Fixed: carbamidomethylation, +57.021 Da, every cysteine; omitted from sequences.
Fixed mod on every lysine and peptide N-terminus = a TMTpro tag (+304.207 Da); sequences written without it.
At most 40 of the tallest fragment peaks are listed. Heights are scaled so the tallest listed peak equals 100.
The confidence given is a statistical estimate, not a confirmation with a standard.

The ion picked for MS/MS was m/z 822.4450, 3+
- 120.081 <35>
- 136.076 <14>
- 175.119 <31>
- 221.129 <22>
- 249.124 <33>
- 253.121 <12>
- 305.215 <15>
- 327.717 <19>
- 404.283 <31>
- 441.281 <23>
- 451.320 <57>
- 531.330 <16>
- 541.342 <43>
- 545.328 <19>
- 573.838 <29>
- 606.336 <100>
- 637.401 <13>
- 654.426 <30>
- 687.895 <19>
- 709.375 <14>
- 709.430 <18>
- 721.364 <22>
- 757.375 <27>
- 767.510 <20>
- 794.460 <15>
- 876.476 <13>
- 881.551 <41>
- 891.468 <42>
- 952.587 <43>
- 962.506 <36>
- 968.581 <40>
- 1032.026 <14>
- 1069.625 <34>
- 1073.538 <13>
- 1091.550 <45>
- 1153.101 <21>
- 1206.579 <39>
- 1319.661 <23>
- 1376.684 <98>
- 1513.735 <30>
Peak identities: {"120.081": "imm F", "175.119": "y1", "305.215": "intact tag", "327.717": "b3²⁺", "404.283": "b1", "441.281": "b5²⁺", "541.342": "b2", "545.328": "b7²⁺", "573.838": "b8²⁺", "606.336": "y6", "654.426": "b3", "687.895": "b10²⁺", "721.364": "y7", "757.375": "y15²⁺", "767.510": "b4", "881.551": "b5", "891.468": "y9", "952.587": "b6", "962.506": "y10", "1073.538": "y11-H2O", "1091.550": "y11", "1206.579": "y12", "1319.661": "y13", "1376.684": "y14", "1513.735": "y15"}
Potential peptides:
1. VHLLNAHGLDEAGIDGGGIFR (very high, 99%)
Mods: only the fixed ones; Formula: C103[13C]7H174N30[15N]2O32; Monoisotopic mass: 2464.3147 Da; Error: -0.6 ppm; Backbone bonds with an ion: 15 of 20; Protein: Ubiquitin-protein ligase E3C (Ube3c, Q80U95); Stretches of unproven order: G13-I14, G16-F20

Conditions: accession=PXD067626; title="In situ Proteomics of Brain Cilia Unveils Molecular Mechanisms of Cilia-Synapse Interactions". The origin of the sample is Mus musculus. Sample details: extract: streptavidin-enriched biotinylated proteins; fraction: fraction 7. Protein cleavage by trypsin. Tandem mass spectra were obtained by HCD.